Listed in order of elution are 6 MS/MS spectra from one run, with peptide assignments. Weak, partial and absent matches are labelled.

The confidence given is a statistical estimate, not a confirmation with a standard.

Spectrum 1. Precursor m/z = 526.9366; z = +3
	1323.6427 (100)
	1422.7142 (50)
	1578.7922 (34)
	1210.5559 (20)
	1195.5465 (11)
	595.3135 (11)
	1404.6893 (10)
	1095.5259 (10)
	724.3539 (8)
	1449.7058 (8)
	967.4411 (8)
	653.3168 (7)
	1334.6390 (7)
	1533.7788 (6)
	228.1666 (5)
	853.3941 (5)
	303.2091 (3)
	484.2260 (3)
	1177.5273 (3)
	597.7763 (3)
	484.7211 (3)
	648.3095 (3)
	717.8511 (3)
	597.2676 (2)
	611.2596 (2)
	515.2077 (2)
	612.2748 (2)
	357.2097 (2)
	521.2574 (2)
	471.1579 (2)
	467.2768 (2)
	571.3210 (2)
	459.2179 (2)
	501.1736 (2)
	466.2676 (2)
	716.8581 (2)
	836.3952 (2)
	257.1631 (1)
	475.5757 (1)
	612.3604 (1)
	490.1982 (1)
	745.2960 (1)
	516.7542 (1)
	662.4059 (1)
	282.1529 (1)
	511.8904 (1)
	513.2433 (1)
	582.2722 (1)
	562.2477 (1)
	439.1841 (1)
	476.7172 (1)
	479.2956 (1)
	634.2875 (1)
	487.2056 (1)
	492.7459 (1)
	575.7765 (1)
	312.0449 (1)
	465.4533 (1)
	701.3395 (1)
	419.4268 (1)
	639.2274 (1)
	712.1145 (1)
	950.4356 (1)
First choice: (cam)-VVIDKNEEEYRK 85% / another sequence or form 15%
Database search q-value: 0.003
Residues whose order the peaks leave open: E9-Y10
Fragment ions:
	1323.6427 (100) y(10)
	1422.7142 (50) y(11)
	1578.7922 (34) precursor
	1210.5559 (20) y(9)
	1195.5465 (11) ?
	595.3135 (11) y(4)
	1404.6893 (10) y(11)-H2O
	1095.5259 (10) y(8)
	724.3539 (8) y(5)
	1449.7058 (8) ?
	967.4411 (8) y(7)
	653.3168 (7) y(10)-H2O++
	1334.6390 (7) ?
	1533.7788 (6) ?
	228.1666 (5) a(2)
	853.3941 (5) y(6)
	303.2091 (3) y(2)
	484.2260 (3) y(7)++
	1177.5273 (3) ?
	597.7763 (3) ?
	484.7211 (3) ?
	648.3095 (3) ?
	717.8511 (3) ?
	597.2676 (2) y(9)-NH3++
	611.2596 (2) ?
	515.2077 (2) ?
	612.2748 (2) ?
	357.2097 (2) internal IDK
	521.2574 (2) precursor-NH3+++
	471.1579 (2) ?
	467.2768 (2) ?
	571.3210 (2) ?
	459.2179 (2) ?
	501.1736 (2) ?
	466.2676 (2) b(4)-H2O
	716.8581 (2) b(11)++
	836.3952 (2) ?
	257.1631 (1) ?
	475.5757 (1) ?
	612.3604 (1) b(5)
	490.1982 (1) ?
	745.2960 (1) ?
	516.7542 (1) ?
	662.4059 (1) ?
	282.1529 (1) ?
	511.8904 (1) ?
	513.2433 (1) ?
	582.2722 (1) ?
	562.2477 (1) ?
	439.1841 (1) ?
	476.7172 (1) ?
	479.2956 (1) ?
	634.2875 (1) ?
	487.2056 (1) internal DKNE
	492.7459 (1) b(8)++
	575.7765 (1) ?
	312.0449 (1) ?
	465.4533 (1) ?
	701.3395 (1) ?
	419.4268 (1) ?
	639.2274 (1) ?
	712.1145 (1) ?
	950.4356 (1) ?

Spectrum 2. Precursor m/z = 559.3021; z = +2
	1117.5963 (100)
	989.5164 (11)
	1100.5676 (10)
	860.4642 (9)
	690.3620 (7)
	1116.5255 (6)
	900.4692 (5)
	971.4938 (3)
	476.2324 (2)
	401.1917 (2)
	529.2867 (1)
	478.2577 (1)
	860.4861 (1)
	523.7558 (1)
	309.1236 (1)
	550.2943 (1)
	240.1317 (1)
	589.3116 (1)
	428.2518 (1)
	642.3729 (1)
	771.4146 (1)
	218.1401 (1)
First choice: KEGITLEEAK 99%
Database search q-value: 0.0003
Residues whose order the peaks leave open: G3-I4
Fragment ions:
	1117.5963 (100) precursor
	989.5164 (11) y(9)
	1100.5676 (10) ?
	860.4642 (9) y(8)
	690.3620 (7) y(6)
	1116.5255 (6) ?
	900.4692 (5) b(8)
	971.4938 (3) b(9)
	476.2324 (2) y(4)
	401.1917 (2) ?
	529.2867 (1) b(5)
	478.2577 (1) ?
	860.4861 (1) ?
	523.7558 (1) ?
	309.1236 (1) ?
	550.2943 (1) precursor-H2O++
	240.1317 (1) b(2)-H2O
	589.3116 (1) y(5)
	428.2518 (1) b(4)
	642.3729 (1) b(6)
	771.4146 (1) b(7)
	218.1401 (1) ?

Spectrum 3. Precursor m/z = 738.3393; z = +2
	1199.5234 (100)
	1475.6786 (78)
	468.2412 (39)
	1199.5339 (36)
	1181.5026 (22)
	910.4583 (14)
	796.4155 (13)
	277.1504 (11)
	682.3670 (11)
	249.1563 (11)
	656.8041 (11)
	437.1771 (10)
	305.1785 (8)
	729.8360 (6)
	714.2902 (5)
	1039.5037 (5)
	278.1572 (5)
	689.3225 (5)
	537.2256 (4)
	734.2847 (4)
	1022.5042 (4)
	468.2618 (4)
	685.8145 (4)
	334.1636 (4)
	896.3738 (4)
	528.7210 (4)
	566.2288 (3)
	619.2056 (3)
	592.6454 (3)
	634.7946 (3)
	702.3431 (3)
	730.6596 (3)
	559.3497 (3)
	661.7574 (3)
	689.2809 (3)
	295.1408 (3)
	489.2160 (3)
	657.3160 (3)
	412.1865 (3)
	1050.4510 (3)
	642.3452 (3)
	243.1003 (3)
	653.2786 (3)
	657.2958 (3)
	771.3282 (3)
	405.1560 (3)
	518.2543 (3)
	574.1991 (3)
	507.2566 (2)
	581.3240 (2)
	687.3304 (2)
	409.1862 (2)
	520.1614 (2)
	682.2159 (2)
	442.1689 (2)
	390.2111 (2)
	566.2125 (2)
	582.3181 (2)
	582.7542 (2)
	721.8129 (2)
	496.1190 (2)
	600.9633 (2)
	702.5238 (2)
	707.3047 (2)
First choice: YIC(cam)ENNTIYGTK 99%
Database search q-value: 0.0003
Residues whose order the peaks leave open: G10-K12
Fragment ions:
	1199.5234 (100) ?
	1475.6786 (78) precursor
	468.2412 (39) y(4)
	1199.5339 (36) y(10)
	1181.5026 (22) y(10)-H2O
	910.4583 (14) y(8)
	796.4155 (13) y(7)
	277.1504 (11) b(2)
	682.3670 (11) y(6)
	249.1563 (11) a(2)
	656.8041 (11) y(11)++
	437.1771 (10) b(3)
	305.1785 (8) y(3)
	729.8360 (6) precursor-NH3++
	714.2902 (5) ?
	1039.5037 (5) y(9)
	278.1572 (5) ?
	689.3225 (5) ?
	537.2256 (4) ?
	734.2847 (4) ?
	1022.5042 (4) ?
	468.2618 (4) ?
	685.8145 (4) ?
	334.1636 (4) ?
	896.3738 (4) ?
	528.7210 (4) ?
	566.2288 (3) b(4)
	619.2056 (3) ?
	592.6454 (3) ?
	634.7946 (3) ?
	702.3431 (3) ?
	730.6596 (3) ?
	559.3497 (3) ?
	661.7574 (3) ?
	689.2809 (3) ?
	295.1408 (3) ?
	489.2160 (3) ?
	657.3160 (3) ?
	412.1865 (3) ?
	1050.4510 (3) ?
	642.3452 (3) ?
	243.1003 (3) ?
	653.2786 (3) ?
	657.2958 (3) ?
	771.3282 (3) ?
	405.1560 (3) ?
	518.2543 (3) ?
	574.1991 (3) ?
	507.2566 (2) ?
	581.3240 (2) y(5)
	687.3304 (2) ?
	409.1862 (2) a(3)
	520.1614 (2) ?
	682.2159 (2) ?
	442.1689 (2) ?
	390.2111 (2) ?
	566.2125 (2) ?
	582.3181 (2) ?
	582.7542 (2) ?
	721.8129 (2) ?
	496.1190 (2) ?
	600.9633 (2) ?
	702.5238 (2) ?
	707.3047 (2) ?

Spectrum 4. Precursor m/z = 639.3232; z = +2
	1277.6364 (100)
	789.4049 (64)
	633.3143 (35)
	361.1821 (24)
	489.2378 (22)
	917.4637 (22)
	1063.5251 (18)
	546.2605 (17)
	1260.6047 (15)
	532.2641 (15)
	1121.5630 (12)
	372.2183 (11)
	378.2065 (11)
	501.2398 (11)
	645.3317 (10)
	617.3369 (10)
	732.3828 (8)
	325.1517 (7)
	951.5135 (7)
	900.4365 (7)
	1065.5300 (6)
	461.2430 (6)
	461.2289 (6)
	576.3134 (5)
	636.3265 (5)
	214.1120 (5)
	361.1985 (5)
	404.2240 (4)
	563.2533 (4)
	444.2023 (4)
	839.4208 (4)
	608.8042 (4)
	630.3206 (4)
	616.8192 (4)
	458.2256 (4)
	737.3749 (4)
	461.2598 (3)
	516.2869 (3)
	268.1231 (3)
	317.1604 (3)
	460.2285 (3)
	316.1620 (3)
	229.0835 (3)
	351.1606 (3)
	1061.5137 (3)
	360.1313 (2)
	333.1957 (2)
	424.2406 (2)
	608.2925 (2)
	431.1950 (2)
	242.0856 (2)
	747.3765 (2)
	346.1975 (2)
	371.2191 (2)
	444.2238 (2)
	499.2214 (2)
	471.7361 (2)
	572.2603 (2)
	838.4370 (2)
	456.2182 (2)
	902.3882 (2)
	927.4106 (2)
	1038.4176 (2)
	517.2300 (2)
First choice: (cam)-VGFQGVTADQAK 75% / another sequence or form 25%
Fragment ions:
	1277.6364 (100) precursor
	789.4049 (64) y(8)
	633.3143 (35) y(6)
	361.1821 (24) b(3)
	489.2378 (22) b(4)
	917.4637 (22) y(9)
	1063.5251 (18) ?
	546.2605 (17) b(5)
	1260.6047 (15) ?
	532.2641 (15) y(5)
	1121.5630 (12) y(11)
	372.2183 (11) ?
	378.2065 (11) ?
	501.2398 (11) ?
	645.3317 (10) b(6)
	617.3369 (10) a(6)
	732.3828 (8) y(7)
	325.1517 (7) ?
	951.5135 (7) ?
	900.4365 (7) y(9)-NH3
	1065.5300 (6) ?
	461.2430 (6) a(4)
	461.2289 (6) y(4)
	576.3134 (5) ?
	636.3265 (5) ?
	214.1120 (5) ?
	361.1985 (5) ?
	404.2240 (4) ?
	563.2533 (4) ?
	444.2023 (4) y(4)-NH3
	839.4208 (4) ?
	608.8042 (4) ?
	630.3206 (4) precursor-H2O++
	616.8192 (4) ?
	458.2256 (4) ?
	737.3749 (4) ?
	461.2598 (3) ?
	516.2869 (3) ?
	268.1231 (3) ?
	317.1604 (3) y(6)++
	460.2285 (3) ?
	316.1620 (3) ?
	229.0835 (3) ?
	351.1606 (3) ?
	1061.5137 (3) ?
	360.1313 (2) ?
	333.1957 (2) a(3)
	424.2406 (2) ?
	608.2925 (2) ?
	431.1950 (2) ?
	242.0856 (2) ?
	747.3765 (2) ?
	346.1975 (2) ?
	371.2191 (2) ?
	444.2238 (2) ?
	499.2214 (2) ?
	471.7361 (2) ?
	572.2603 (2) ?
	838.4370 (2) ?
	456.2182 (2) ?
	902.3882 (2) ?
	927.4106 (2) ?
	1038.4176 (2) ?
	517.2300 (2) ?

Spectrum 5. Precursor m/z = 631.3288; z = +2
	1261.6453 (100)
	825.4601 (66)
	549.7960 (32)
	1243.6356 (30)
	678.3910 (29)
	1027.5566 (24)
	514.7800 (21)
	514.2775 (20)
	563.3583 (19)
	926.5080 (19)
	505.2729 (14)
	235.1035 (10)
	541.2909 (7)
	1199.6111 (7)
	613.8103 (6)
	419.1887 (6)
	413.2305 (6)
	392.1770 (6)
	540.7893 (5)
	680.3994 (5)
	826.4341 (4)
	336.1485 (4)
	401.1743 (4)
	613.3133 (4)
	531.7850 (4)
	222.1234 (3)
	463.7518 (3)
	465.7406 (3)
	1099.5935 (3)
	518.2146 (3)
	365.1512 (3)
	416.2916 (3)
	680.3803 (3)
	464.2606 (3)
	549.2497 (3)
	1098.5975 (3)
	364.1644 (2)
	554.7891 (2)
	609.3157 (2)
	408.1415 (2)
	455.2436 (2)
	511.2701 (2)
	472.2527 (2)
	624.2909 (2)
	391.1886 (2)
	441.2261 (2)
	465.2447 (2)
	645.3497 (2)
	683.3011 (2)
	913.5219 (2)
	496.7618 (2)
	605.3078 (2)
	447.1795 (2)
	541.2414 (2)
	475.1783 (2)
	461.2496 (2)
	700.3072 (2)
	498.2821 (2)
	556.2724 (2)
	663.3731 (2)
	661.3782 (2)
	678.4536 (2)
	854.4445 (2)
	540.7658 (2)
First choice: YATTFDFLKR 99%
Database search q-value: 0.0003
Residues whose order the peaks leave open: L8-R10
Fragment ions:
	1261.6453 (100) precursor
	825.4601 (66) y(6)
	549.7960 (32) y(9)++
	1243.6356 (30) ?
	678.3910 (29) y(5)
	1027.5566 (24) y(8)
	514.7800 (21) y(8)++ iso1
	514.2775 (20) y(8)++
	563.3583 (19) y(4)
	926.5080 (19) y(7)
	505.2729 (14) y(8)-H2O++
	235.1035 (10) b(2)
	541.2909 (7) y(9)-NH3++
	1199.6111 (7) ?
	613.8103 (6) ?
	419.1887 (6) b(4)-H2O
	413.2305 (6) y(6)++
	392.1770 (6) ?
	540.7893 (5) y(9)-H2O++
	680.3994 (5) ?
	826.4341 (4) ?
	336.1485 (4) b(3)
	401.1743 (4) ?
	613.3133 (4) ?
	531.7850 (4) ?
	222.1234 (3) ?
	463.7518 (3) y(7)++
	465.7406 (3) ?
	1099.5935 (3) y(9) iso1
	518.2146 (3) ?
	365.1512 (3) ?
	416.2916 (3) y(3)
	680.3803 (3) ?
	464.2606 (3) ?
	549.2497 (3) ?
	1098.5975 (3) y(9)
	364.1644 (2) ?
	554.7891 (2) ?
	609.3157 (2) ?
	408.1415 (2) ?
	455.2436 (2) y(7)-NH3++
	511.2701 (2) ?
	472.2527 (2) ?
	624.2909 (2) ?
	391.1886 (2) ?
	441.2261 (2) ?
	465.2447 (2) ?
	645.3497 (2) ?
	683.3011 (2) ?
	913.5219 (2) ?
	496.7618 (2) ?
	605.3078 (2) ?
	447.1795 (2) ?
	541.2414 (2) ?
	475.1783 (2) ?
	461.2496 (2) ?
	700.3072 (2) ?
	498.2821 (2) ?
	556.2724 (2) ?
	663.3731 (2) ?
	661.3782 (2) y(5)-NH3
	678.4536 (2) ?
	854.4445 (2) ?
	540.7658 (2) ?

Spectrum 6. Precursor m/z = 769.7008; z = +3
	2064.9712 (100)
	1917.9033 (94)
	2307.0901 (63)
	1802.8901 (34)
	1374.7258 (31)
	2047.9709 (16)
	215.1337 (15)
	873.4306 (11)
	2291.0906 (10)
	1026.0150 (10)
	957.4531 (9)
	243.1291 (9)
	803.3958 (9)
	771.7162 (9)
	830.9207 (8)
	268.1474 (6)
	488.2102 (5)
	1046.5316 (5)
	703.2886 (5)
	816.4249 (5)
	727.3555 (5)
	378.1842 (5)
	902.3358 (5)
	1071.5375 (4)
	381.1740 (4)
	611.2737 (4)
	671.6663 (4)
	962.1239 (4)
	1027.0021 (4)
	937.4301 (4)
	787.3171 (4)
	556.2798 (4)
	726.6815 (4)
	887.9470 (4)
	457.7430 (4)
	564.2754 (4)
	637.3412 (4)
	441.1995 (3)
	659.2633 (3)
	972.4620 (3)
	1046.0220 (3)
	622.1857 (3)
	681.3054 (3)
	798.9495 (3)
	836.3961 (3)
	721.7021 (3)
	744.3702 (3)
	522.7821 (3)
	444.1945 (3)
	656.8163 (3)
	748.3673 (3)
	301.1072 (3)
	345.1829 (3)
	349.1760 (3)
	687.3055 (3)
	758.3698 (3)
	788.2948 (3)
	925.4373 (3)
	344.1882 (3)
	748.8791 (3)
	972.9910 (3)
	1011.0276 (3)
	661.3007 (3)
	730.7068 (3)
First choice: ELFDGDQETIDKIDPMIAEK 60% / another sequence or form 40%
Fragment ions:
	2064.9712 (100) y(18)
	1917.9033 (94) y(17)
	2307.0901 (63) precursor
	1802.8901 (34) y(16)
	1374.7258 (31) ?
	2047.9709 (16) y(18)-NH3
	215.1337 (15) ?
	873.4306 (11) y(15)++
	2291.0906 (10) ?
	1026.0150 (10) ?
	957.4531 (9) ?
	243.1291 (9) b(2)
	803.3958 (9) y(7)
	771.7162 (9) ?
	830.9207 (8) ?
	268.1474 (6) ?
	488.2102 (5) ?
	1046.5316 (5) ?
	703.2886 (5) ?
	816.4249 (5) ?
	727.3555 (5) ?
	378.1842 (5) ?
	902.3358 (5) ?
	1071.5375 (4) ?
	381.1740 (4) ?
	611.2737 (4) ?
	671.6663 (4) ?
	962.1239 (4) ?
	1027.0021 (4) ?
	937.4301 (4) ?
	787.3171 (4) b(7)-H2O
	556.2798 (4) ?
	726.6815 (4) ?
	887.9470 (4) ?
	457.7430 (4) ?
	564.2754 (4) ?
	637.3412 (4) ?
	441.1995 (3) ?
	659.2633 (3) b(6)-H2O
	972.4620 (3) b(17)-NH3++
	1046.0220 (3) ?
	622.1857 (3) ?
	681.3054 (3) ?
	798.9495 (3) ?
	836.3961 (3) ?
	721.7021 (3) ?
	744.3702 (3) ?
	522.7821 (3) y(9)++
	444.1945 (3) ?
	656.8163 (3) ?
	748.3673 (3) ?
	301.1072 (3) ?
	345.1829 (3) ?
	349.1760 (3) ?
	687.3055 (3) b(12)-H2O++
	758.3698 (3) ?
	788.2948 (3) b(7)-NH3
	925.4373 (3) ?
	344.1882 (3) ?
	748.8791 (3) ?
	972.9910 (3) ?
	1011.0276 (3) ?
	661.3007 (3) ?
	730.7068 (3) ?

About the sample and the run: Proteolysis: trypsin.